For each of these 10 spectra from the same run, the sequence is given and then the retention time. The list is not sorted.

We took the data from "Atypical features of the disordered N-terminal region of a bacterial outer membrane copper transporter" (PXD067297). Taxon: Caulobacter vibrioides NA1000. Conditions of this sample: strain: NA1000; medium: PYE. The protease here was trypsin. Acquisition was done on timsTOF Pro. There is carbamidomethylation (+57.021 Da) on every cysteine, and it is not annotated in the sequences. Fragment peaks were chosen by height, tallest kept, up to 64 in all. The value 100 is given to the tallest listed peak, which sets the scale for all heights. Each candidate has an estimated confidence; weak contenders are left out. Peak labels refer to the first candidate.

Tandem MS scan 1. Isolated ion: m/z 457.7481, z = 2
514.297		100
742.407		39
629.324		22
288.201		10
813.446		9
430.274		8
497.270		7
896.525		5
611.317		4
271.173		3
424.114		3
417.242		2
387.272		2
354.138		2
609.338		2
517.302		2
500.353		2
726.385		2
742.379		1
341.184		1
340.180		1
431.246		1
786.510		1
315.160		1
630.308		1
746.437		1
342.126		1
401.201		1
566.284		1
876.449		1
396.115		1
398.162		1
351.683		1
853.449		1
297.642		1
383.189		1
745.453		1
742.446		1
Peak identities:
m/z 514.297: y(4)
m/z 742.407: y(6)
m/z 629.324: y(5)
m/z 288.201: y(2)
m/z 813.446: y(7)
m/z 497.270: y(4)-17
m/z 611.317: y(5)-18
m/z 271.173: y(2)-17
m/z 417.242: y(3)
m/z 315.160: y(5)^2
m/z 342.126: DPE internal
m/z 401.201: b(4)
m/z 383.189: b(4)-18
Best hit: TALDPEIR
Probability: 99%
Eluted at 24.5 min

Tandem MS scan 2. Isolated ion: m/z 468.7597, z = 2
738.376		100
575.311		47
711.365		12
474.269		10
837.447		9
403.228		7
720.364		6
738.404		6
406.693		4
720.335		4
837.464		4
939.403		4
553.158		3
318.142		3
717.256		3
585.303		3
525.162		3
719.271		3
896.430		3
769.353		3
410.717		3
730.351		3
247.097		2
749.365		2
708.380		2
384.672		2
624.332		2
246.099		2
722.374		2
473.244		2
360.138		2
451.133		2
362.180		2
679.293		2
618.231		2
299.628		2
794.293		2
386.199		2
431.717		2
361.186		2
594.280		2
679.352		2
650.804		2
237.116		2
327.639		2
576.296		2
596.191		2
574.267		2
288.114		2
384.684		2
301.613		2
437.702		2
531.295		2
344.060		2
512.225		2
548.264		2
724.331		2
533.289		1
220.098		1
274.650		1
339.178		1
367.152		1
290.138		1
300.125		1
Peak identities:
m/z 738.376: y(6)
m/z 575.311: y(5)
m/z 474.269: y(4)
m/z 837.447: y(7)
m/z 403.228: y(3)
m/z 720.364: y(6)-18
m/z 410.717: y(7)-17^2
m/z 386.199: y(3)-17
m/z 361.186: y(6)-17^2
Best hit: VVYTAIDR
Probability: 99%
Eluted at 22.7 min

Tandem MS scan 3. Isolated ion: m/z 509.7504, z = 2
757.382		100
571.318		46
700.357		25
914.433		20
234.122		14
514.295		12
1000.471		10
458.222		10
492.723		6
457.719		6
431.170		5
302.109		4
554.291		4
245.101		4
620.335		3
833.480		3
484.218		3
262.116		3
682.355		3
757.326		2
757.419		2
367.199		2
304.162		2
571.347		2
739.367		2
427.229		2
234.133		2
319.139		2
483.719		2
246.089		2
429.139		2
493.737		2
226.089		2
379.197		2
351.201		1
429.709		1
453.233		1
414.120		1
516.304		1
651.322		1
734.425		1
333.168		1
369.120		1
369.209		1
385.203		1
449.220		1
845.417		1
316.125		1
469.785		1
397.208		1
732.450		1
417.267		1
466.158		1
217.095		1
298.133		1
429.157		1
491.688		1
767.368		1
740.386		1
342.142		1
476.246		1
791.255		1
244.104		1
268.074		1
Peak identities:
m/z 757.382: y(7)
m/z 571.318: y(5)
m/z 700.357: y(6)
m/z 234.122: a(2)
m/z 514.295: y(4)
m/z 302.109: b(3)-17
m/z 554.291: y(5)-17
m/z 262.116: b(2)
m/z 682.355: y(6)-18
m/z 304.162: y(2)
m/z 739.367: y(7)-18
m/z 319.139: b(3)
m/z 379.197: y(7)^2
m/z 397.208: EGPI internal
m/z 244.104: b(2)-18
Best hit: NFGEGPIQ[+0.9840]R
Probability: 99%
Eluted at 23.0 min

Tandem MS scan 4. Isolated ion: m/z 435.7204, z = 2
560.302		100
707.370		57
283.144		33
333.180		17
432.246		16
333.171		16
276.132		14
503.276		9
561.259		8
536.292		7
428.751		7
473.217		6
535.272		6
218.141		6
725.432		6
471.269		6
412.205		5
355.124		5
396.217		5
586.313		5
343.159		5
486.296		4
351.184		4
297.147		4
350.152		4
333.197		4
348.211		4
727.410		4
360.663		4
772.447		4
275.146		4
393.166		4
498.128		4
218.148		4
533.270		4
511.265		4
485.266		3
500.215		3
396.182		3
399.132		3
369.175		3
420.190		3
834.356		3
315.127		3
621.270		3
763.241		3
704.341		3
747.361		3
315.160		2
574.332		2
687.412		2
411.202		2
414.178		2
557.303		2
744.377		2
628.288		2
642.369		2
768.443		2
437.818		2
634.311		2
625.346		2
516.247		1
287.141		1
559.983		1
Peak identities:
m/z 560.302: y(6)
m/z 707.370: y(7)
m/z 283.144: a(2)
m/z 333.180: y(3)
m/z 432.246: y(4)
m/z 276.132: FGA internal
m/z 503.276: y(5)
m/z 343.159: GAVD internal
m/z 350.152: b(3)-18
m/z 218.148: y(2)
m/z 485.266: y(5)-18
m/z 315.160: y(3)-18
Best hit: YFGAVDAK
Probability: 99%
Eluted at 22.7 min

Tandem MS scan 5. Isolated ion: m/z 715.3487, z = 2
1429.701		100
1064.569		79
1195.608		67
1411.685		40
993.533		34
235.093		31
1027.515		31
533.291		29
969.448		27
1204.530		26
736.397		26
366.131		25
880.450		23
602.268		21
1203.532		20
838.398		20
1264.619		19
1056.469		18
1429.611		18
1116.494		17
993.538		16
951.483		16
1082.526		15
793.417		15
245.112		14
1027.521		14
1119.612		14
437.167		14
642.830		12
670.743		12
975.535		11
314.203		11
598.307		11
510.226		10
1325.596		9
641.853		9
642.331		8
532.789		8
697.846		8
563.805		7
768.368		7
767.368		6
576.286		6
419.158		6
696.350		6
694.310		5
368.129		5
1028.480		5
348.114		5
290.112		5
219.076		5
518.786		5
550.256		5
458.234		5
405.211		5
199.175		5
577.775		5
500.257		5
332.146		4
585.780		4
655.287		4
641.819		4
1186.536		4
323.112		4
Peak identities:
m/z 1429.701: precursor
m/z 1064.569: b(11)
m/z 1195.608: b(12)
m/z 235.093: y(2)
m/z 1204.530: y(12)+i
m/z 736.397: b(7)
m/z 366.131: y(3)
m/z 880.450: b(9)
m/z 602.268: y(12)^2
m/z 1203.532: y(12)
m/z 1264.619: b(13)-18
m/z 1116.494: y(11)
m/z 993.538: b(10)
m/z 793.417: b(8)
m/z 437.167: y(4)
m/z 975.535: b(10)-18
m/z 314.203: b(3)
m/z 598.307: b(12)^2
m/z 532.789: b(11)^2
m/z 419.158: y(4)-18
m/z 694.310: y(7)
m/z 550.256: y(5)
m/z 641.819: b(13)^2
Best hit: LISGEHVGSLAMSE
Probability: 99%
Eluted at 30.0 min

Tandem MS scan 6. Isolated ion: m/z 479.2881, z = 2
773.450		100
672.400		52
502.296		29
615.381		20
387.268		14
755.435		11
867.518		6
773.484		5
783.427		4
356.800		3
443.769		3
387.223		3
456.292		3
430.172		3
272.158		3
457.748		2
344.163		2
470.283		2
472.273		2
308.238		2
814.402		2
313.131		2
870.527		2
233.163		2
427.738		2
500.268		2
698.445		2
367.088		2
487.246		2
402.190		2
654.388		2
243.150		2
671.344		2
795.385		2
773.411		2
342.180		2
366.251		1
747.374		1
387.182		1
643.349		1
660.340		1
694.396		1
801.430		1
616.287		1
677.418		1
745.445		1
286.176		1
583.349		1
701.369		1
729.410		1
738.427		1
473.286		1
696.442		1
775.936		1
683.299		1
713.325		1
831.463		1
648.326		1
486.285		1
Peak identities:
m/z 773.450: y(7)
m/z 672.400: y(6)
m/z 502.296: y(4)
m/z 615.381: y(5)
m/z 387.268: y(3)
m/z 755.435: y(7)-18
m/z 443.769: y(8)^2
m/z 387.223: y(7)^2
m/z 272.158: ITG internal
m/z 470.283: precursor-18^2
m/z 654.388: y(6)-18
m/z 286.176: b(3)
Best hit: AITGIDLVR
Probability: 99%
Eluted at 34.6 min

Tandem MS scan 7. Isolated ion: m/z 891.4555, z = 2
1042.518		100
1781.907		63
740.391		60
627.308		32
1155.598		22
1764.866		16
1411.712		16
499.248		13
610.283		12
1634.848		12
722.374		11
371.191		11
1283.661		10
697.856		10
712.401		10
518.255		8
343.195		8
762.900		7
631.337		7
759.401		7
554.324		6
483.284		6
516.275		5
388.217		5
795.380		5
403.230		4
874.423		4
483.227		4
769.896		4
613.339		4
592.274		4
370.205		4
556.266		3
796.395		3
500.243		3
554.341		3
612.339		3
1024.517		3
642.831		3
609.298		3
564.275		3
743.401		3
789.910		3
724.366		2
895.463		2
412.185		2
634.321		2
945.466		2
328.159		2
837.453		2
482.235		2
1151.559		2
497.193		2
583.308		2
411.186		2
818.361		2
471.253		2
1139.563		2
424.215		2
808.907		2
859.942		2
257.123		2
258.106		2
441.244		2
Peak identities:
m/z 1042.518: y(9)
m/z 1781.907: precursor
m/z 740.391: b(7)
m/z 627.308: b(6)
m/z 1155.598: y(10)
m/z 1411.712: y(12)
m/z 499.248: b(5)
m/z 610.283: b(6)-17
m/z 1634.848: b(15)
m/z 722.374: b(7)-18
m/z 371.191: b(4)
m/z 1283.661: y(11)
m/z 697.856: y(12)-17^2
m/z 712.401: a(7)
m/z 518.255: y(4)
m/z 343.195: a(4)
m/z 762.900: y(13)^2
m/z 631.337: y(5)
m/z 759.401: y(6)
m/z 403.230: y(3)
m/z 874.423: y(7)
m/z 613.339: y(5)-18
m/z 370.205: LQQ internal
m/z 500.243: y(4)-18
m/z 1024.517: y(9)-18
m/z 609.298: b(6)-18
m/z 789.910: y(14)-17^2
m/z 945.466: y(8)
m/z 837.453: b(8)
m/z 1151.559: b(11)
m/z 471.253: a(5)
m/z 808.907: b(15)-18^2
m/z 257.123: QQ internal
m/z 258.106: b(3)
m/z 441.244: ALQQ internal
Best hit: ADALQQLPADQIDRVE
Probability: 99%
Eluted at 35.3 min

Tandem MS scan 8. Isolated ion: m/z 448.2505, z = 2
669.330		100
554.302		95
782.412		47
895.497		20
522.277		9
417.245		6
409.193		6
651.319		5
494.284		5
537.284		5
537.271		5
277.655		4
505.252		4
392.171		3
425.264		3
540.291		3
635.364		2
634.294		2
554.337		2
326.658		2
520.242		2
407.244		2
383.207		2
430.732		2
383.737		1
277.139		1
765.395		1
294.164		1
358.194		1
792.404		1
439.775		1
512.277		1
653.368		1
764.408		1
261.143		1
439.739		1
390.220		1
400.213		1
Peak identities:
m/z 669.330: y(5)
m/z 554.302: y(4)
m/z 782.412: y(6)
m/z 895.497: precursor
m/z 522.277: IDHR internal
m/z 417.245: y(3)
m/z 409.193: DHR internal
m/z 651.319: y(5)-18
m/z 537.284: y(4)-17
m/z 277.655: y(4)^2
m/z 635.364: b(5)
m/z 326.658: y(5)-17^2
m/z 765.395: y(6)-17
m/z 294.164: HR internal
m/z 764.408: y(6)-18
m/z 261.143: y(2)
m/z 439.739: precursor-17^2
m/z 400.213: y(3)-17
Best hit: LIDHRLE
Probability: 99%
Eluted at 18.4 min

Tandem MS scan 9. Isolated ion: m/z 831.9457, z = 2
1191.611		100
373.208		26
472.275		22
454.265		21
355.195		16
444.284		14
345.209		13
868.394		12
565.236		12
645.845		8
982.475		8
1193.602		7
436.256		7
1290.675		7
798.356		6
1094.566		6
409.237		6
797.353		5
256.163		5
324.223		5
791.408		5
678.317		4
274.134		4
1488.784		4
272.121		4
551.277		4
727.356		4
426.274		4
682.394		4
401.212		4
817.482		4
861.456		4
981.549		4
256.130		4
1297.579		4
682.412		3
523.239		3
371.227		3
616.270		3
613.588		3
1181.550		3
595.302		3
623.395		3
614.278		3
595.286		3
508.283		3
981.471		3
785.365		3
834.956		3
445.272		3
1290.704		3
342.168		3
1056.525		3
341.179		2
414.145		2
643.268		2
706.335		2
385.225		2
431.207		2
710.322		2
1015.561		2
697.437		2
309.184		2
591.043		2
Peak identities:
m/z 1191.611: y(10)
m/z 373.208: b(4)
m/z 472.275: b(5)
m/z 454.265: b(5)-18
m/z 355.195: b(4)-18
m/z 868.394: y(7)
m/z 645.845: y(11)^2
m/z 1290.675: y(11)
m/z 1094.566: y(9)
m/z 797.353: y(6)
m/z 274.134: b(3)
m/z 1488.784: b(14)
m/z 256.130: b(3)-18
m/z 682.412: b(7)
m/z 595.302: y(4)
m/z 981.471: y(8)
m/z 710.322: y(5)
Best hit: ATTVVPLIASDAYWR
Probability: 99%
Eluted at 51.1 min

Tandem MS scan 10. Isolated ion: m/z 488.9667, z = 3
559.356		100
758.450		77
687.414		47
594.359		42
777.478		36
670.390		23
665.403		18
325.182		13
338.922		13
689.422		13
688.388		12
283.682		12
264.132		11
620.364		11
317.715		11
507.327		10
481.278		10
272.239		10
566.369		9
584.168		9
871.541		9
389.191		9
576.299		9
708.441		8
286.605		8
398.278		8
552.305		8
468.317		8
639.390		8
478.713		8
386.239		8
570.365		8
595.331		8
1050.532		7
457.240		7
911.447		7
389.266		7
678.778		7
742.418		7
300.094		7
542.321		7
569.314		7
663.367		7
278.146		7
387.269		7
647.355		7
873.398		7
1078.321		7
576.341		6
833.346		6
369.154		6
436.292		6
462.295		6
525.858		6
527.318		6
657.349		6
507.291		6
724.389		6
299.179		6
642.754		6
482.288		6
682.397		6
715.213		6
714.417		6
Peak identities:
m/z 559.356: y(5)
m/z 758.450: y(7)
m/z 687.414: y(6)
m/z 594.359: b(6)
m/z 670.390: y(6)-17
m/z 689.422: b(7)-18
m/z 620.364: y(12)^2
m/z 481.278: b(5)
m/z 566.369: a(6)
m/z 871.541: y(8)
m/z 542.321: y(5)-17
m/z 576.341: b(6)-18
m/z 527.318: y(10)-18^2
m/z 482.288: b(10)^2
Best hit: PKPASLIAQGLTIR
Probability: 99%
Eluted at 37.2 min